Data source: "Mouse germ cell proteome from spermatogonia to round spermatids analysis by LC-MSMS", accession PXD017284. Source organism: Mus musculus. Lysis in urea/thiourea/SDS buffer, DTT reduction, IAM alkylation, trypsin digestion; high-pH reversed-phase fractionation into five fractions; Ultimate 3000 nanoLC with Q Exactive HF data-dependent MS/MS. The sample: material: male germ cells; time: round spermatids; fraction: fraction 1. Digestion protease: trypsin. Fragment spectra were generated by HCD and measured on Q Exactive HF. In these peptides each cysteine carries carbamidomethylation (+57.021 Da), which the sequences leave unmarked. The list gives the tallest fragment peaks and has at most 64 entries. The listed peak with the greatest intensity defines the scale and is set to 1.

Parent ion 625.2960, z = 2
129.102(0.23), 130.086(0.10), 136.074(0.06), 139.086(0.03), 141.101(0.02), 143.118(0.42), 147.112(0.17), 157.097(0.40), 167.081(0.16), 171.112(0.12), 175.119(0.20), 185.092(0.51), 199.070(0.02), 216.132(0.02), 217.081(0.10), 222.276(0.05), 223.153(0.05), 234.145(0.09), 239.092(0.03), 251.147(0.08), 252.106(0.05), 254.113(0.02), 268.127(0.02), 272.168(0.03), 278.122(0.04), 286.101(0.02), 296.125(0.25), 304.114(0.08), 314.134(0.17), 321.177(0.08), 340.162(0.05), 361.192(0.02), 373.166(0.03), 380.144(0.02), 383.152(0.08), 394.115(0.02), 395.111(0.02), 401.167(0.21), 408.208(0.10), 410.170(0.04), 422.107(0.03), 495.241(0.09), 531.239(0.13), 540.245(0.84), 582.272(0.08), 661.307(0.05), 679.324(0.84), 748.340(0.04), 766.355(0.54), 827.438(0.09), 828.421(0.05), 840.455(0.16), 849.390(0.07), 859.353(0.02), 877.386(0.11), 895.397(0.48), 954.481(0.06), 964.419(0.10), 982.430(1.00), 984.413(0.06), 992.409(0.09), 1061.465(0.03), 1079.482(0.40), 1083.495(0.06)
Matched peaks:
147.112: y1 +K
234.145: y2 +S
321.177: y3 +S
408.208: y4 +S
495.241: y5 +S
582.272: y6 +S
679.324: y7 +P
340.162: y7(2+)
766.355: y8 +S
895.397: y9 +E
982.430: y10 +S
1079.482: y11 +P
540.245: y11(2+)
171.112: b2 +AV
129.102: y1-18
130.086: y1-17
216.132: y2-18
661.307: y7-18
748.340: y8-18
877.386: y9-18
964.419: y10-18
1061.465: y11-18
531.239: y11-18(2+)
143.118: a2
157.097: int(PS-28)
167.081: int(PS-18)
185.092: int(PS)
199.070: int(SE-18)
217.081: int(SE)
286.101: int(SES-18)
296.125: int(PSE-18)
304.114: int(SES)
314.134: int(PSE)
401.167: int(PSES)
Match: AVPSESPSSSSSK
P(correct): 99%
PTMs: none | Chemical formula: C50H84N14O23 | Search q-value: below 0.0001 | Protein's organism: Mus musculus | Neutral mass: 1248.577 Da | Residues whose order the peaks leave open: A1-V2